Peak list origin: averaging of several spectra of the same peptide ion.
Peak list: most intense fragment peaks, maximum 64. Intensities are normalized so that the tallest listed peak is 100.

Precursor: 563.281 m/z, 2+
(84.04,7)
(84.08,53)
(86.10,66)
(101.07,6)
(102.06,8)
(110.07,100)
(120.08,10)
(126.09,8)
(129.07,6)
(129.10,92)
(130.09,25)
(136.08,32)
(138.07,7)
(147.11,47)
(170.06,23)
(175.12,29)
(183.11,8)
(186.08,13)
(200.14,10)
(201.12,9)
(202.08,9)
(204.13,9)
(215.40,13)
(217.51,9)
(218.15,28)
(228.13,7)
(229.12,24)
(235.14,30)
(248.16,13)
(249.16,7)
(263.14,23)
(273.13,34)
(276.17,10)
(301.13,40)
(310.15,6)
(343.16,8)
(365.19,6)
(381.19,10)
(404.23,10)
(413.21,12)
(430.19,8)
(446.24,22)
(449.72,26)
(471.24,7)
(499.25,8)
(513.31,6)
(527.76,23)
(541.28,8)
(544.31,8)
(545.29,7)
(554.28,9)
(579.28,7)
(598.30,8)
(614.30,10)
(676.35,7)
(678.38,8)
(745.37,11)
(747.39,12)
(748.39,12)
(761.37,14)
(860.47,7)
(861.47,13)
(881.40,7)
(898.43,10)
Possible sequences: {"AGVHFGH[+15.9949]QTR": "likely, 75%", "AGVH[+15.9949]FGHQTR": "long shot, 20%"}
Too few site-determining ions to place the modification firmly.
Organism: Escherichia coli
Identified fragments (first sequence): 84.04 (Q-NH3 immonium), 101.07 (a2), 110.07 (H immonium), 120.08 (F immonium), 129.07 (b2), 175.12 (y1), 200.14 (a3), 228.13 (b3), 276.17 (y2), 365.19 (b4), 381.19 (y6++), 404.23 (y3), 449.72 (y7++), 499.25 (y8++), 527.76 (y9++), 554.28 (precursor-H2O++), 614.30 (y5), 761.37 (y6), 881.40 (y7-NH3), 898.43 (y7)

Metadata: Source species: Escherichia coli. The experiment used HCD for fragmentation.